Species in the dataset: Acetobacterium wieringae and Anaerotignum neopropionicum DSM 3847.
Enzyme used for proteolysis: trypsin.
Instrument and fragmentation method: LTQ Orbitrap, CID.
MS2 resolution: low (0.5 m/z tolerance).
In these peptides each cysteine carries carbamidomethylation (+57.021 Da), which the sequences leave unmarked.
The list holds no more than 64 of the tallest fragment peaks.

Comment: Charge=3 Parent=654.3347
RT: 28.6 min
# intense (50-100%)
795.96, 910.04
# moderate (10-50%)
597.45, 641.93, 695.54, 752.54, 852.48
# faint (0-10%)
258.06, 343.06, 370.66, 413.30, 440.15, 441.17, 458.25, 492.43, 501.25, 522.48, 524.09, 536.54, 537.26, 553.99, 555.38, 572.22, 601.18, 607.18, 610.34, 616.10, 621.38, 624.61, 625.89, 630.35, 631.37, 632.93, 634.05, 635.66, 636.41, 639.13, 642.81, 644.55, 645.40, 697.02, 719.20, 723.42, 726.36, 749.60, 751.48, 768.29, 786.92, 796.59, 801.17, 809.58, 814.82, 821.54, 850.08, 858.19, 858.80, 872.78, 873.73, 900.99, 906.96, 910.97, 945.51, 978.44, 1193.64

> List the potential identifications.
1) AADLSNPVPLKESDFTEK | 0.99

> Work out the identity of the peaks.
440.15 b5-H2O; 458.25 b5; 524.09 y4; 572.22 b6; 597.45 y10++; 639.13 y5; 695.54 y12++; 726.36 y6; 752.54 y13++; 768.29 b8; 795.96 y14++; 852.48 y15++; 900.99 y16-H2O++; 910.04 y16++; 945.51 y17++; 978.44 b10; 1193.64 y10